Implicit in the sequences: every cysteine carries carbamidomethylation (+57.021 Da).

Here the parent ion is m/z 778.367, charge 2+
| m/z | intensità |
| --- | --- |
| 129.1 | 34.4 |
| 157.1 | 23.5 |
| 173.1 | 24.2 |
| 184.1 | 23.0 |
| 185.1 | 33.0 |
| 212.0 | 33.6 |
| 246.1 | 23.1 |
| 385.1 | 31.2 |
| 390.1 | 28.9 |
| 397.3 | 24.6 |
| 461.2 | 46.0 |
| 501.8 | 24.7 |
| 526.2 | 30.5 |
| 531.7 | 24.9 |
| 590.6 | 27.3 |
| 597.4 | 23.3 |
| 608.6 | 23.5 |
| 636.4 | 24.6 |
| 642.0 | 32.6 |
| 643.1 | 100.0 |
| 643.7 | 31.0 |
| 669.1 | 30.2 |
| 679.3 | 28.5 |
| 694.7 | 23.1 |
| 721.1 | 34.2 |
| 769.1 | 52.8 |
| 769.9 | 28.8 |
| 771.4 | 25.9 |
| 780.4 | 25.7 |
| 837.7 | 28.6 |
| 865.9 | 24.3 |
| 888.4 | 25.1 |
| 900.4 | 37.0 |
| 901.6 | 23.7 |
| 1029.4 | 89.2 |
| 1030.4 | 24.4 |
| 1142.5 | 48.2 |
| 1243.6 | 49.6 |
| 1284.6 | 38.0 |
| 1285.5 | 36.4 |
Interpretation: NPTTLEEFYAAGDK - 99%
Modified residues: none | Elemental formula: C69H102N16O25 | Calculated monoisotopic mass: 1554.7202 Da | Matched intensity: 39% | Bonds covered: 8 of 13 | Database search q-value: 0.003 | Observed mass: 1554.719 Da | Order not shown by the fragments: N1-P2, F8-Y9, A11-K14
Peak annotations:
129.1,y1-H2O
184.1,a2
212.0,b2
390.1,y4
461.2,y5
769.1,precursor-H2O(2+)
771.4,y7
900.4,y8
901.6,y8 iso1
1029.4,y9
1030.4,y9 iso1
1142.5,y10
1243.6,y11

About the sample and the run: The protein sample was treated with trypsin for digestion. Instrument used: Orbitrap Fusion. Fragmentation used: HCD. Fragment m/z values are accurate only to about 0.5.